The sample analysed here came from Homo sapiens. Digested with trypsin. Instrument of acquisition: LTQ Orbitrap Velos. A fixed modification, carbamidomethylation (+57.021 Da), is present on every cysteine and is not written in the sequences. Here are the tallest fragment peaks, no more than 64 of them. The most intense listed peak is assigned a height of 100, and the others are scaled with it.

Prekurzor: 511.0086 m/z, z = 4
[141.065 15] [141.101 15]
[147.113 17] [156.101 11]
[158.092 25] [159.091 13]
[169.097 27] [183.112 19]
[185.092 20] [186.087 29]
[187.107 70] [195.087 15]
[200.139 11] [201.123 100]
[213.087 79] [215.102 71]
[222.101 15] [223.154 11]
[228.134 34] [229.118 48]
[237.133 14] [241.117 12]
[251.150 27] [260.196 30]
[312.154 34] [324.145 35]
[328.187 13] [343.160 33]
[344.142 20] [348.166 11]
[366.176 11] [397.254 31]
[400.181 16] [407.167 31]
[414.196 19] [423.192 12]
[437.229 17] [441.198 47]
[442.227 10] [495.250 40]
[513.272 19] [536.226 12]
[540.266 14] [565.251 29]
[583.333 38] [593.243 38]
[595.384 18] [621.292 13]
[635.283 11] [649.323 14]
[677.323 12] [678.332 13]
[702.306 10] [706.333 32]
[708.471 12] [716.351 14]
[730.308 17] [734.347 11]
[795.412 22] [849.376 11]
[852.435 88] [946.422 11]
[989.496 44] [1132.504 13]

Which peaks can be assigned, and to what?
y1 at 147.113, y2 at 260.196, y3 at 397.254, y4 at 583.333, y6 at 795.412, y7 at 852.435, y8 at 989.496, y8^2+ at 495.250, y12^2+ at 716.351, b2 at 215.102, b3 at 328.187, b4 at 442.227, b5 at 513.272, a2 at 187.107, internal PDV at 312.154, internal DIN at 343.160, internal DVE at 344.142, internal EVH-18 at 348.166, internal EVH at 366.176, internal HGPD at 407.167, internal DINA at 414.196, internal WHL at 437.229, internal PDVE at 441.198, internal PDWH at 536.226, internal PDVEV at 540.266, internal PDVEVH at 677.323, imm. W at 159.091

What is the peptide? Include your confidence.
- VDINAPDVEVHGPDWHLK: 0.99